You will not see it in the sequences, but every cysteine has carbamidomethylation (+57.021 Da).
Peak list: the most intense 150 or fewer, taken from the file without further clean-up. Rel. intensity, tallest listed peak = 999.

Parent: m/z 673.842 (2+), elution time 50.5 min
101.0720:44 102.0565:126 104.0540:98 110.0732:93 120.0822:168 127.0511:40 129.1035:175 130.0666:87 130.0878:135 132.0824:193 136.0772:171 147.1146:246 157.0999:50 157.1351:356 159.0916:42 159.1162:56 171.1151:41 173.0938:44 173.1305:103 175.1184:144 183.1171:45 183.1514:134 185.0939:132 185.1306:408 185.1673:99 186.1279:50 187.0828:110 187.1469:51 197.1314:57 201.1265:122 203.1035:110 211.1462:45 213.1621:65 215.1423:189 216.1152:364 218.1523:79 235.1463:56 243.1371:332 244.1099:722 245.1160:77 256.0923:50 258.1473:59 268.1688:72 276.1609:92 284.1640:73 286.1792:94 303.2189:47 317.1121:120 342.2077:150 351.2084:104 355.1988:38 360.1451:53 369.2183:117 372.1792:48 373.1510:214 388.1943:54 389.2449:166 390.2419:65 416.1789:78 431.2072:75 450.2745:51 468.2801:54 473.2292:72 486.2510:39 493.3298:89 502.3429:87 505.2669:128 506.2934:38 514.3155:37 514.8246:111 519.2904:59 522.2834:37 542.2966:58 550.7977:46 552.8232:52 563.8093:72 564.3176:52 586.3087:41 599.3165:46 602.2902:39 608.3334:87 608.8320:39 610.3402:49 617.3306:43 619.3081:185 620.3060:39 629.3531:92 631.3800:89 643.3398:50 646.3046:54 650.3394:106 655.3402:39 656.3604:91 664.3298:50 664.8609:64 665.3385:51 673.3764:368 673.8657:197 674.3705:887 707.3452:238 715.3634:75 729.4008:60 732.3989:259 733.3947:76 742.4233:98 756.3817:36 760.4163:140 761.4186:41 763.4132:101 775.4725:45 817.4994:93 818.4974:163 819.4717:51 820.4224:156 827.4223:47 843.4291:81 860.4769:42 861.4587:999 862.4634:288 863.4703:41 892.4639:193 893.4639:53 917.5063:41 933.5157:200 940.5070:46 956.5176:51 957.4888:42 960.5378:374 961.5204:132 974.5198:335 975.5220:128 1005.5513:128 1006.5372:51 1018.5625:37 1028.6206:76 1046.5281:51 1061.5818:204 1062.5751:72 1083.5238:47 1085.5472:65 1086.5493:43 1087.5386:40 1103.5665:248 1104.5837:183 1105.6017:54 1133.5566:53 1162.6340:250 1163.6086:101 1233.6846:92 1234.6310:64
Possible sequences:
1. GWELELNGTEAK	99%
Modifications: none; Molecular formula: C59H91N15O21; Explained intensity: 23%; Cleavage: one end was not made by the enzyme; Residues whose order the peaks leave open: G1-W2, L4-E5, G8-E10
Peaks accounted for: 147.1146 y1, 218.1523 y2, 505.2669 y5, 619.3081 y6, 732.3989 y7, 974.5198 y9, 1103.5665 y10, 244.1099 b2, 373.1510 b3, 129.1035 y1-18, 130.0878 y1-17, 201.1265 y2-17, 602.2902 y6-17, 715.3634 y7-17, 843.4291 y8-18, 956.5176 y9-18, 957.4888 y9-17, 1085.5472 y10-18, 216.1152 a2, 372.1792 int ELE, 102.0565 immonium E, 159.0916 immonium W, 245.1160 b2 iso1, 620.3060 y6 iso1, 975.5220 y9 iso1, 1086.5493 y10-18 iso1

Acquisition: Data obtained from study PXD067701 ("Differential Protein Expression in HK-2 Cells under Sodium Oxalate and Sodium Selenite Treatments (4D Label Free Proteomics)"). The sample analysed here came from Homo sapiens. Conditions of this sample: strain: HK-2; material: cells. Proteins were subjected to digestion with trypsin. The peptide ions were fragmented by HCD; the mass spectrometer was Q Exactive.